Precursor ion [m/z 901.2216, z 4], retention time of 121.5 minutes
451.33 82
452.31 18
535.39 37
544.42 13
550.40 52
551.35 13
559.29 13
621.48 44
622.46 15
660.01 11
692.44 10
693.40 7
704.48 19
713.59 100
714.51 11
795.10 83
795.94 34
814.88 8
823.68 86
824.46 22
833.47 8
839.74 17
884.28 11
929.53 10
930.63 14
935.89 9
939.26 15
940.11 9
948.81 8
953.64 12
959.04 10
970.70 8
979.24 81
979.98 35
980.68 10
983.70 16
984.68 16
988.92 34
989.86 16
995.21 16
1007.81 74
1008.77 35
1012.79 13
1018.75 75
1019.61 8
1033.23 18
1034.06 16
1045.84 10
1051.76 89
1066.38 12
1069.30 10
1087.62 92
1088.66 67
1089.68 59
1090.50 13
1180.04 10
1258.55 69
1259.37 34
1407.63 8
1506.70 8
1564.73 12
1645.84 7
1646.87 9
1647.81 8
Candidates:
- [TMTpro]-GPTSGPQSAPQIYGPPQYNIQYSSSAAVK[TMTpro], 0.99
PTMs: a TMTpro tag on the N-terminus and a TMTpro tag on K29 | Precursor mass error: -3.8 ppm | Cleavages seen: 14 of 28 | Protein match: Erbin (ERBIN, Q96RT1) | Observed mass: 3600.857 Da | Stretches of unproven order: G1-G5, P6-Q7, S8-A9, P10-I12, P16-Y18, N19-I20, Q21-Y22
Interpreted peaks:
451.33 82 y1
452.31 18 y1 isotope
535.39 37 ?
544.42 13 b9++
550.40 52 y2
551.35 13 y2 isotope
559.29 13 ?
621.48 44 y3
622.46 15 y3 isotope
660.01 11 ?
692.44 10 y4
693.40 7 ?
704.48 19 b5
713.59 100 b12++
714.51 11 ?
795.10 83 b13++
795.94 34 ?
814.88 8 ?
823.68 86 b14++
824.46 22 ?
833.47 8 ?
839.74 17 ?
884.28 11 ?
929.53 10 b7
930.63 14 y14++
935.89 9 ?
939.26 15 ?
940.11 9 ?
948.81 8 ?
953.64 12 y7
959.04 10 ?
970.70 8 ?
979.24 81 y15++
979.98 35 ?
980.68 10 ?
983.70 16 ?
984.68 16 ?
988.92 34 ?
989.86 16 ?
995.21 16 ?
1007.81 74 y16++
1008.77 35 ?
1012.79 13 ?
1018.75 75 ?
1019.61 8 ?
1033.23 18 ?
1034.06 16 ?
1045.84 10 ?
1051.76 89 ?
1066.38 12 b18++
1069.30 10 ?
1087.62 92 b9
1088.66 67 b9 isotope
1089.68 59 ?
1090.50 13 ?
1180.04 10 b20++
1258.55 69 y20++
1259.37 34 ?
1407.63 8 ?
1506.70 8 ?
1564.73 12 ?
1645.84 7 b14
1646.87 9 b14 isotope
1647.81 8 ?

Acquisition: The origin of the sample is Homo sapiens. Experimental condition: strain: HEK293A; material: cells; extract: streptavidin pulldown of biotinylated proteins; multiplexed conditions: Galphaq(Q209L)-TurboID, Galphaq(wild type)-TurboID, TurboID-CaaX control. Proteins were subjected to digestion with trypsin. Mass spectrometer: Orbitrap Fusion. Fragmentation method: CID. Fragment tolerance: 0.5 m/z.